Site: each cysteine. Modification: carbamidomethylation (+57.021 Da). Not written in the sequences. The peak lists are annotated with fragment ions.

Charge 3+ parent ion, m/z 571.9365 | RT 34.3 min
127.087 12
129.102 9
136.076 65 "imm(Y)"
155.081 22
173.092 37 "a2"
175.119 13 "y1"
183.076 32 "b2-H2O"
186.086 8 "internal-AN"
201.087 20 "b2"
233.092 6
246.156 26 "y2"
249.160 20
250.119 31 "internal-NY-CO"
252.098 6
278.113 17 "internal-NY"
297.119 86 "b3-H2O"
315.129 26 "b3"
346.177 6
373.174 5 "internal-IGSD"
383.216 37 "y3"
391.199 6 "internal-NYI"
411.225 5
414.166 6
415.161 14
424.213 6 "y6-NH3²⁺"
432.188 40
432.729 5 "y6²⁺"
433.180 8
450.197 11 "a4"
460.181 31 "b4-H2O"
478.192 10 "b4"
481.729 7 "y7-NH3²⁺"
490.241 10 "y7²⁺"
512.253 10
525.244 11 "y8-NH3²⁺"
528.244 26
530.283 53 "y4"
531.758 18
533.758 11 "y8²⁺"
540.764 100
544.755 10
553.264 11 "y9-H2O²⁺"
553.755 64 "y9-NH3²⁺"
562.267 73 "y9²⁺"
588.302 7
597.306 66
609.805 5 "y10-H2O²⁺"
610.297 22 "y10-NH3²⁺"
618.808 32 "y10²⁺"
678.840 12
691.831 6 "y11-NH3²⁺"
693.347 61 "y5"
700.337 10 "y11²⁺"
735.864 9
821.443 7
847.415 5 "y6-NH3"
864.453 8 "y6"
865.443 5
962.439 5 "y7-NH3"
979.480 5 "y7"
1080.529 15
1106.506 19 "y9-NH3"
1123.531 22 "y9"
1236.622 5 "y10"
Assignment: EANYIGSDK(carb)YFHAR, high, 90%
PTMs: carbamylation on K9 | Formula: C76H108N22O24 | Mass error: -1.8 ppm | Cleavages seen: 12 of 13 | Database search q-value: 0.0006 | Precursor neutral mass: 1712.788 Da | Stretches of unproven order: E1-A2

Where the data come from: The sample was sourced from Homo sapiens. Proteomic analysis of colon biopsy tissue from ulcerative colitis patients, comparing responders and non-responders to infliximab, and severe versus mild disease without infliximab history. The aim is to identify candidate drug targets and predictors of non-response to infliximab. The sample: material: colon biopsy tissue; clinical group: severe ulcerative colitis; treatment: none (no infliximab history). Proteolysis: trypsin. Mass spectrometer: Orbitrap Exploris 480. Fragmentation method: HCD.